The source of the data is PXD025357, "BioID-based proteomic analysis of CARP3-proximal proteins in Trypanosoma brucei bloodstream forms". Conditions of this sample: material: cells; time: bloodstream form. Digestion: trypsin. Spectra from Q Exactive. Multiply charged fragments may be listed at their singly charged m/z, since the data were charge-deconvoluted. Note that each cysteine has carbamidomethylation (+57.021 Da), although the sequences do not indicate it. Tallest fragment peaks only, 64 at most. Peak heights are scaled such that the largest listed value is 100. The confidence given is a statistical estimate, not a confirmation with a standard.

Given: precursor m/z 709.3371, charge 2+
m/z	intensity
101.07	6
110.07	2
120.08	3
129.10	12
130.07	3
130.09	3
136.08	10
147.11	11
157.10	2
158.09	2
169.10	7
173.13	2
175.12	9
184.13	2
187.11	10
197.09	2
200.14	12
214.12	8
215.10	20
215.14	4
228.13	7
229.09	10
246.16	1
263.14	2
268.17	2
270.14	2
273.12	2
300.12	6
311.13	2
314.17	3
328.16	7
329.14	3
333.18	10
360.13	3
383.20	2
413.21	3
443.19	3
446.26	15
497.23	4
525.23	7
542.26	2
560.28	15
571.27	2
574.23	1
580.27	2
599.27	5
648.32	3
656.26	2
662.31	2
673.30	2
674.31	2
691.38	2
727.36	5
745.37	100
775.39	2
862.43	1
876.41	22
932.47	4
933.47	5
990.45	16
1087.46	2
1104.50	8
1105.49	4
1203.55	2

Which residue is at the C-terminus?
It is lysine (K).

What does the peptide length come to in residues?
13 residues.

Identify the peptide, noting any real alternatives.
1. VDVNNMPSDLGEK (almost certain)

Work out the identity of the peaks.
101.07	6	?
110.07	2	?
120.08	3	?
129.10	12	y1-H2O
130.07	3	?
130.09	3	y1-NH3
136.08	10	?
147.11	11	y1
157.10	2	?
158.09	2	?
169.10	7	?
173.13	2	?
175.12	9	?
184.13	2	?
187.11	10	a2
197.09	2	b2-H2O
200.14	12	?
214.12	8	int(VN)
215.10	20	b2
215.14	4	?
228.13	7	?
229.09	10	int(NN)
246.16	1	?
263.14	2	?
268.17	2	?
270.14	2	?
273.12	2	?
300.12	6	int(PSD)
311.13	2	?
314.17	3	b3
328.16	7	int(VNN)
329.14	3	int(DVN)
333.18	10	y3
360.13	3	int(NNM)
383.20	2	?
413.21	3	?
443.19	3	int(DVNN)
446.26	15	y4
497.23	4	?
525.23	7	b5-NH3
542.26	2	b5
560.28	15	?
571.27	2	?
574.23	1	?
580.27	2	?
599.27	5	int(PSDLGE)
648.32	3	y6
656.26	2	b6-NH3
662.31	2	?
673.30	2	b6
674.31	2	?
691.38	2	?
727.36	5	y7-H2O
745.37	100	y7
775.39	2	?
862.43	1	?
876.41	22	y8
932.47	4	?
933.47	5	?
990.45	16	y9
1087.46	2	?
1104.50	8	y10
1105.49	4	?
1203.55	2	?

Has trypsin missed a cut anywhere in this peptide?
No, none.

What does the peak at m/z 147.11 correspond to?
The ion observed at m/z 147.11 is y1. It represents the last residue (K), charge 1+.

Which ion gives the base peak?
The ion observed at m/z 745.37 is y7. It represents the last 7 residues (PSDLGEK), charge 1+.